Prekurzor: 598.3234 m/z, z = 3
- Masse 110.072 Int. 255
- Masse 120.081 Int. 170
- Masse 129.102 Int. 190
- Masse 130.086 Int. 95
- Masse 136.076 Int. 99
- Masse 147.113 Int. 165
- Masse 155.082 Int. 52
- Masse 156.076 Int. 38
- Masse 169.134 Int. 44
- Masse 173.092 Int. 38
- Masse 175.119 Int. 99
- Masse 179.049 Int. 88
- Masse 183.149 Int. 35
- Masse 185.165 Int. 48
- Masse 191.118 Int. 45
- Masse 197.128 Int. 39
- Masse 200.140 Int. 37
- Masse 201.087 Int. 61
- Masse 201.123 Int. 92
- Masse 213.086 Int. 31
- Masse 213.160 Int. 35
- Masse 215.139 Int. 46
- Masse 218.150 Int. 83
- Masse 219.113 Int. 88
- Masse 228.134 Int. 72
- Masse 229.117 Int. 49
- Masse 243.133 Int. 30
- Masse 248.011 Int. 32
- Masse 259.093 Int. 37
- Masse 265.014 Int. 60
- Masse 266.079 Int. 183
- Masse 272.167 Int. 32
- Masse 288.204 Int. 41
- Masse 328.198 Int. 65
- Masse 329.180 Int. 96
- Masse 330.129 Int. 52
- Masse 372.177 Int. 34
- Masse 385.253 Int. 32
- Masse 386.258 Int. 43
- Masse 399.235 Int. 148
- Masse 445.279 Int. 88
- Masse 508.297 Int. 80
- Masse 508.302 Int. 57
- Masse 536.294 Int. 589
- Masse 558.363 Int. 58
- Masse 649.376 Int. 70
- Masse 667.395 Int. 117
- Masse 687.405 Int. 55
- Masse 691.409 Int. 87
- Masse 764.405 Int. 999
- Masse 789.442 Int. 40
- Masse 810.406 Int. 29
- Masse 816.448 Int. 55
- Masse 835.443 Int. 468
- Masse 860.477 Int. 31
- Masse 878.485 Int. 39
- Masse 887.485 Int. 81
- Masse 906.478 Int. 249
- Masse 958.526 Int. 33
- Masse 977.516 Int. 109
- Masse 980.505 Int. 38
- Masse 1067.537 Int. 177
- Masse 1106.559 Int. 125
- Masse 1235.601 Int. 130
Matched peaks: {"110.072": "imm. H", "129.102": "y1-H2O", "130.086": "y1-NH3", "147.113": "y1", "173.092": "int(AE-CO)", "185.165": "int(LV-CO)", "191.118": "b3-H2O++", "200.140": "y2-H2O", "201.087": "int(AE)", "201.123": "y2-NH3", "213.160": "int(LV)", "215.139": "int(LE-CO)", "218.150": "y2", "228.134": "int(VQ)", "229.117": "int(ID)", "243.133": "int(LE)", "259.093": "int(EE)", "328.198": "y3-H2O", "329.180": "y3-NH3", "330.129": "int(AEE)", "372.177": "int(EEL)", "399.235": "b3", "445.279": "y4", "508.297": "a4", "536.294": "b4", "558.363": "y5", "649.376": "b5", "687.405": "y6", "764.405": "b6", "816.448": "y7", "835.443": "b7", "878.485": "a8", "887.485": "y8", "906.478": "b8", "958.526": "y9", "977.516": "b9", "1106.559": "b10", "1235.601": "b11"}
Proposed sequence: RLEHIDAAAEELVQAK (99%)
Modified residues: none
Elemental formula: C77H129N23O26
Bonds covered: 12 of 15
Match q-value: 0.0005
Source protein: Spectrin beta chain, non-erythrocytic 1 (LOC118278469, A0A9R0E5Y1)
Location: 1063-1078
Protein's organism: Spodoptera frugiperda
Observed mass: 1791.948 Da
Order taken from the database: R1-E3, V13-Q14

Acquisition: Organisms in this study: Spodoptera frugiperda and Trichoplusia ni. Sample conditions: strain: Sf21; material: cells; extract: tryptic peptides, high pH reversed-phase prefractionated; method: MaxQuant Andromeda peak list, HCD FTMS. The peptides come from proteins digested with trypsin. These are deconvoluted peaks, so an ion of higher charge, the precursor included, can appear at its 1+ m/z.